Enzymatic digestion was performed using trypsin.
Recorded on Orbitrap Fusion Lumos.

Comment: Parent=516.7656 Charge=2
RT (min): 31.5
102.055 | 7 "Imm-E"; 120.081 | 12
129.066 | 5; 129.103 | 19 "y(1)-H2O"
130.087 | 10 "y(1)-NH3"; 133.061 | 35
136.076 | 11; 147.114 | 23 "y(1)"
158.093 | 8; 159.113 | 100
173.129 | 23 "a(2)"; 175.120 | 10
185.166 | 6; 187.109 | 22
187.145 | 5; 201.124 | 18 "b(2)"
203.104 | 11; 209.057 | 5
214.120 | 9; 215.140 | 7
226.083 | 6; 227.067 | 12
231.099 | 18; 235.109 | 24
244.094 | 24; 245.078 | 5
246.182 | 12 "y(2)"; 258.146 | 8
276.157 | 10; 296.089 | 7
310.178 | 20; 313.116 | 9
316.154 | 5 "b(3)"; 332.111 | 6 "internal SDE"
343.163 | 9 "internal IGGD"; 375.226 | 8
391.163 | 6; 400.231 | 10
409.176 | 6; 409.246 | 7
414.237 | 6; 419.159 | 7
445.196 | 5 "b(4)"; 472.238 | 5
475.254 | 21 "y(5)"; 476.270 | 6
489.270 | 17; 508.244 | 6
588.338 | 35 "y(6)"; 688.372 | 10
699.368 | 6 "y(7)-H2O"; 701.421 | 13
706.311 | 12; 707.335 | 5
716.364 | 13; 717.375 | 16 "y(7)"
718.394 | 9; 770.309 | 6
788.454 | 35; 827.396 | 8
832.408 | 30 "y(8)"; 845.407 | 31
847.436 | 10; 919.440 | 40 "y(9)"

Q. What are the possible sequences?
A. LSDEIGGDVK 99%

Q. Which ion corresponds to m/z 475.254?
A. Assignment for m/z 475.254: y(5), i.e. the last 5 residues (GGDVK), charge 1+.

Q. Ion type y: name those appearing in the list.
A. y1, y2, y5, y6, y7, y8 and y9.